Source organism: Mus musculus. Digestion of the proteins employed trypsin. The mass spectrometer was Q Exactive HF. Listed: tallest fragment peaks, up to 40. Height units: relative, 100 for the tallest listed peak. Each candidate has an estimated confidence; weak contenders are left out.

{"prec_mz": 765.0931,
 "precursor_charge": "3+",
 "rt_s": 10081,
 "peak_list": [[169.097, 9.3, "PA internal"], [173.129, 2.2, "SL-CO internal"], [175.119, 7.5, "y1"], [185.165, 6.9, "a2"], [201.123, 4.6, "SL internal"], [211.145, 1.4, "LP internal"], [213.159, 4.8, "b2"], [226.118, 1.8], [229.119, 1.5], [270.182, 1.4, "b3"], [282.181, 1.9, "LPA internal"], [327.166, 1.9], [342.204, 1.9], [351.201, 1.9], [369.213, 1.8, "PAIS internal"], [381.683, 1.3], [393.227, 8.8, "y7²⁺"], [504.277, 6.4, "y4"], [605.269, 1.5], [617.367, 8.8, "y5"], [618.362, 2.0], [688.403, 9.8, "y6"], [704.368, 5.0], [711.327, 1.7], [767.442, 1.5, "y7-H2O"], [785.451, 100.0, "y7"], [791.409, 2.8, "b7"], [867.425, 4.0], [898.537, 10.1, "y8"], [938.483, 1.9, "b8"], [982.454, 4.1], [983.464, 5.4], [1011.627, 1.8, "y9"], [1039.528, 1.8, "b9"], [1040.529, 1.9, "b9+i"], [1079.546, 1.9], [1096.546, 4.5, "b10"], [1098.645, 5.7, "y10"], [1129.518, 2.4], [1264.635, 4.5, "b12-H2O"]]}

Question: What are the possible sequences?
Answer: IVGLC[Carbamidomethyl]TFFTGVSLLPAISIER
Posterior probability: 99%

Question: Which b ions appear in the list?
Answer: b2, b3, b7, b8, b9 and b10.